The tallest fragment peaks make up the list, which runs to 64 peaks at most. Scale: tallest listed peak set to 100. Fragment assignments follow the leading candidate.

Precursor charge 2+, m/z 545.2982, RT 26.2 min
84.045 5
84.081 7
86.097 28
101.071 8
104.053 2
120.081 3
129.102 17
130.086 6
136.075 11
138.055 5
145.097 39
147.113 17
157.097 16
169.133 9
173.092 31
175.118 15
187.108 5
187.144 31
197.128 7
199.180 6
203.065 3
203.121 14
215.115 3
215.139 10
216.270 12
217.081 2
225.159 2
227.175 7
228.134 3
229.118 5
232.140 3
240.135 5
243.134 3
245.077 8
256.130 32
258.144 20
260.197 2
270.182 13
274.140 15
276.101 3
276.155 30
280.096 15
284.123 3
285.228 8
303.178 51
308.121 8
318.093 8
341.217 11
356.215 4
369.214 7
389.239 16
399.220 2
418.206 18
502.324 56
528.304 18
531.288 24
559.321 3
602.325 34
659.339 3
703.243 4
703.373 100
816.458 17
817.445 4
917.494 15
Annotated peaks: y1 +R 175.118, y2 +G 232.140, y3 +A 303.178, y4 +D 418.206, y5 +L 531.288, y6 +A 602.325, y7 +T 703.373, y8 +I 816.458, y9 +T 917.494, b2 +TA 173.092, b3 +T 274.140, y2-NH3 215.115, b3-H2O 256.130, b4-H2O 369.214, a2 145.097, internal TI-CO 187.144, internal TI-H2O 197.128, internal TI 215.139, internal LD 229.118, immonium L/I 86.097
Peptide call: TATITALDAGR (confidence 0.99)
Mods: none
Theoretical neutral mass: 1088.5826 Da
Intensity explained: 54%
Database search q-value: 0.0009

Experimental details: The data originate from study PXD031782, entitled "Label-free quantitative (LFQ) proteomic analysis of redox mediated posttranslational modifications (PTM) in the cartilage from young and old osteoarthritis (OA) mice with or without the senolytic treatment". Origin (species): Mus musculus. Sample details: strain: C57BL/6; material: knee joint cartilage; health: osteoarthritis (anterior cruciate ligament transection). The sample was digested using trypsin. The experiment used Q Exactive HF as its mass spectrometer.